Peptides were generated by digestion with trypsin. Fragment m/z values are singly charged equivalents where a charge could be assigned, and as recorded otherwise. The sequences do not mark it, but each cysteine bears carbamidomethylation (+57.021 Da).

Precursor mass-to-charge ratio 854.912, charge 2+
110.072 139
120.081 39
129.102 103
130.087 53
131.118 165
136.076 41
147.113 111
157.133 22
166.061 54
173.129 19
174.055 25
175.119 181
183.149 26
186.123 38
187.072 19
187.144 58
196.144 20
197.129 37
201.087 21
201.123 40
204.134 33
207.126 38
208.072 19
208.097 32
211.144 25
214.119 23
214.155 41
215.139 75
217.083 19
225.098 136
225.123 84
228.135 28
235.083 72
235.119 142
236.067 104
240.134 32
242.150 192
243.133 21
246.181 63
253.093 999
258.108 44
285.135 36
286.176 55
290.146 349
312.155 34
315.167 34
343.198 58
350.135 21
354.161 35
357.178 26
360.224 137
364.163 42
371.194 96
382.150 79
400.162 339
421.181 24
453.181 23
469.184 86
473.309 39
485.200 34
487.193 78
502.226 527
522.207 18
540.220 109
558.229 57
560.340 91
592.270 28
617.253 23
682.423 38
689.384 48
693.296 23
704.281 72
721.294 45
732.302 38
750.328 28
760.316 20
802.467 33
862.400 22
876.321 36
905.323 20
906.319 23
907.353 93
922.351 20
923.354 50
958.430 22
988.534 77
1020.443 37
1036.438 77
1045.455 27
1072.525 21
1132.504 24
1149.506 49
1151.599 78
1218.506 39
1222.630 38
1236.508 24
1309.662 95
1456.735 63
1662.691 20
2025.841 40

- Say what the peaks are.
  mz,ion
110.072,imm(H)
120.081,imm(F)
129.102,y1-H2O
130.087,y1-NH3
136.076,imm(Y)
147.113,y1
173.129,internal-SI-CO
186.123,internal-NV-CO
187.072,internal-GE
201.123,internal-SI
214.119,internal-NV
215.139,internal-EI-CO
217.083,internal-ES
225.098,a2
225.123,internal-EI-H2O
228.135,internal-IN
235.083,b2-H2O
243.133,internal-EI
246.181,y2
253.093,b2
285.135,internal-HF
315.167,internal-SIN
343.198,y3-NH3
350.135,internal-YGE
360.224,y3
382.150,b3-H2O
400.162,b3
469.184,b4-H2O
473.309,y4
487.193,b4
540.220,b5-H2O
558.229,b5
560.340,y5
689.384,y6
693.296,a6
721.294,b6
802.467,y7
907.353,b8
988.534,y9
1020.443,b9
1151.599,y10
1218.506,b11-H2O
1222.630,y11
1236.508,b11
1309.662,y12
1456.735,y13

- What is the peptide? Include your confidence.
  DHFSAYGEIESINVK
Est. probability: 99%
Alternatives: none in contention

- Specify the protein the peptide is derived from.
  RNA-binding protein squid isoform X1 (LOC118269745, A0A9R0EKE2, Spodoptera frugiperda), residues 60 to 74 (not unique: other genes encoding it, 1).

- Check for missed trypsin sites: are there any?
  Count: 0.

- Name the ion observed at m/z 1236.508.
  For m/z 1236.508, the assignment is b11: the first 11 residues (DHFSAYGEIES), charge 1+.